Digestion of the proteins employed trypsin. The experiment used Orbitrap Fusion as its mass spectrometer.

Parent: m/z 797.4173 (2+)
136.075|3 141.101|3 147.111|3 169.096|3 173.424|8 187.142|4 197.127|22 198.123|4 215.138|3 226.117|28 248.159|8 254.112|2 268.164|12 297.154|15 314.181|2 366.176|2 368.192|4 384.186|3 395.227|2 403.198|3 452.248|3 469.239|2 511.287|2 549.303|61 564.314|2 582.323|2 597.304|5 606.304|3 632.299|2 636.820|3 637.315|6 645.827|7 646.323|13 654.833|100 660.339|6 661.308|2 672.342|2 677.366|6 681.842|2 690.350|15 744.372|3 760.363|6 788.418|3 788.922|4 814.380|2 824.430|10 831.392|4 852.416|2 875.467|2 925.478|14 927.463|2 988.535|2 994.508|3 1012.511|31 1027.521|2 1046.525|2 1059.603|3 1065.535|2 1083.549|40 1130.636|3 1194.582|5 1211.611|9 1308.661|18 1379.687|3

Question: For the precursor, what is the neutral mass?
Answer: That works out to 1592.820 Da: (m/z − 1.00728) × 2.

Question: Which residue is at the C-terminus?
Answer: Lysine [K].

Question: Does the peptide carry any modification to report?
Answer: No, there is none to report.

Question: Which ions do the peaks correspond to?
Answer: 147.111 is y(1) +K; 248.159 is y(2) +T; 395.227 is y(3) +F; 452.248 is y(4) +G; 549.303 is y(5) +P; 677.366 is y(6) +Q; 824.430 is y(7) +F; 925.478 is y(8) +T; 1012.511 is y(9) +S; 1083.549 is y(10) +A; 1211.611 is y(11) +Q; 606.304 is y(11)²⁺; 1308.661 is y(12) +P; 654.833 is y(12)²⁺; 1379.687 is y(13) +A; 690.350 is y(13)²⁺; 215.138 is b(2) +LT; 511.287 is b(5) +APQ; 582.323 is b(6) +A; 660.339 is y(6)-NH3; 994.508 is y(9)-H2O; 1065.535 is y(10)-H2O; 1194.582 is y(11)-NH3; 597.304 is y(11)-H2O²⁺; 645.827 is y(12)-H2O²⁺; 646.323 is y(12)-NH3²⁺; 681.842 is y(13)-NH3²⁺; 197.127 is b(2)-H2O; 268.164 is b(3)-H2O; 564.314 is b(6)-H2O; 1027.521 is b(10)-H2O; 187.142 is a(2); 788.418 is precursor-H2O²⁺; 141.101 is internal AP-CO; 169.096 is internal AP; 198.123 is internal PQ-CO; 226.117 is internal PQ; 297.154 is internal APQ; 368.192 is internal APQA; 384.186 is internal PQAS; 403.198 is internal PGFT; 632.299 is internal PQASTF; 788.922 is precursor-H2O²⁺ 13C

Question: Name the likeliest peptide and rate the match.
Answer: LTAPQASTFQPGFTK
P(correct): 0.99

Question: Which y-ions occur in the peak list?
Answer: y1, y2, y3, y4, y5, y6, y7, y8, y9, y10, y11, y12 and y13.

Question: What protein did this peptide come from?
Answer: MmgE/PrpD family protein (CLOSTASPAR_01198, C0CW45, [Clostridium] asparagiforme), residues 62 to 76.

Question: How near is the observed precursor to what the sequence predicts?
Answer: The theoretical value, m/z 797.4172, yields a relative error of +0.1 ppm.